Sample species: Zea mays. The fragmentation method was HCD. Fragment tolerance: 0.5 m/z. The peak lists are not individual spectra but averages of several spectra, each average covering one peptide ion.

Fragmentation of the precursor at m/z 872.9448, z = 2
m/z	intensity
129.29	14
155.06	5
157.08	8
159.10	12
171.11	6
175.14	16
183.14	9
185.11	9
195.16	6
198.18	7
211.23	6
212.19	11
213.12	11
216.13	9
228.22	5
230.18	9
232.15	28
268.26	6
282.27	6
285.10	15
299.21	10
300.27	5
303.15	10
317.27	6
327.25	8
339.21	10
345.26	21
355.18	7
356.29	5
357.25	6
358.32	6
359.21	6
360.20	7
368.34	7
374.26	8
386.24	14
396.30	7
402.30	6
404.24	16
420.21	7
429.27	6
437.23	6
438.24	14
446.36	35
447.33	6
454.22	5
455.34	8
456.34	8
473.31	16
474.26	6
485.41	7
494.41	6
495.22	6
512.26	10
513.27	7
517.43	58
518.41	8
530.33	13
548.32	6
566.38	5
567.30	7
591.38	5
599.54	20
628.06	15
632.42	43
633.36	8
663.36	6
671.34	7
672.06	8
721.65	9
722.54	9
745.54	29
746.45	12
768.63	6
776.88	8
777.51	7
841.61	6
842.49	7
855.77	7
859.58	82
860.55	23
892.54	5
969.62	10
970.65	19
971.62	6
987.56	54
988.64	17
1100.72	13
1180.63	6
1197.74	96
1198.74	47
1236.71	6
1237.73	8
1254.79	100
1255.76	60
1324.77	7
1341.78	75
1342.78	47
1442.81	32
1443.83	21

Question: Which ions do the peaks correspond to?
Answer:
- 232.15: y2
- 345.26: y3
- 446.36: y4
- 517.43: y5
- 632.42: y6
- 745.54: y7
- 859.58: y8
- 987.56: y9
- 494.41: y9 2+
- 1100.72: y10
- 1197.74: y11
- 599.54: y11 2+
- 1254.79: y12
- 628.06: y12 2+
- 1341.78: y13
- 1442.81: y14
- 303.15: b3
- 404.24: b4
- 548.32: b6
- 327.25: y3-H2O
- 429.27: y4-NH3
- 841.61: y8-H2O
- 842.49: y8-NH3
- 969.62: y9-H2O
- 970.65: y9-NH3
- 1180.63: y11-NH3
- 1236.71: y12-H2O
- 1237.73: y12-NH3
- 1324.77: y13-NH3
- 157.08: b2-H2O
- 285.10: b3-H2O
- 386.24: b4-H2O
- 473.31: b5-H2O
- 530.33: b6-H2O
- 175.14: b2 or y1
- 447.33: y4 iso1
- 518.41: y5 iso1
- 633.36: y6 iso1
- 746.45: y7 iso1
- 860.55: y8 iso1
- 971.62: y9-NH3 iso1
- 988.64: y9 iso1
- 1198.74: y11 iso1
- 1255.76: y12 iso1
- 1342.78: y13 iso1
- 1443.83: y14 iso1

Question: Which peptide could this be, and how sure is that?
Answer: SSQTSGPLQNLDATLGR
Estimated confidence: almost certain

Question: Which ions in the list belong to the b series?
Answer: b3, b4 and b6.

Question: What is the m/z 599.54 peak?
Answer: Peak at m/z 599.54, assigned y11 2+: the last 11 residues (PLQNLDATLGR), charge 2+.

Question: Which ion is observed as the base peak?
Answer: That peak, m/z 1254.79, is y12: the last 12 residues (GPLQNLDATLGR), charge 1+.